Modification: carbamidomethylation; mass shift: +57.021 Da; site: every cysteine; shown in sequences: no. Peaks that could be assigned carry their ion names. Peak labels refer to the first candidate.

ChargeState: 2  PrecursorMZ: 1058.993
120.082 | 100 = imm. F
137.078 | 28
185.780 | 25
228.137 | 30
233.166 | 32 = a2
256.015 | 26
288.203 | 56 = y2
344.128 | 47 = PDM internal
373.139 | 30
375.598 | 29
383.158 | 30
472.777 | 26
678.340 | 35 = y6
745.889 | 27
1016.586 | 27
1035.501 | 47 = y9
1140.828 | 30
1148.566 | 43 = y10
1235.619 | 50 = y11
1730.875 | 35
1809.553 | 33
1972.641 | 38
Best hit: FLDPDMYSLLEDSTSDLR [90%]
Modifications: none
Monoisotopic mass: 2115.9671 Da
Precursor neutral mass: 2115.971 Da

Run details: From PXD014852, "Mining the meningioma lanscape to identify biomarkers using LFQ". Biological source: Homo sapiens. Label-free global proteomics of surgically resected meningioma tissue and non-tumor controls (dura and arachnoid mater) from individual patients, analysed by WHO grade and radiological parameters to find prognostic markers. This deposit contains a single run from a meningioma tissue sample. Sample details: material: brain tumor tissue; clinical group: meningioma. Digestion enzyme: trypsin. Instrument = Q Exactive; fragmentation = HCD.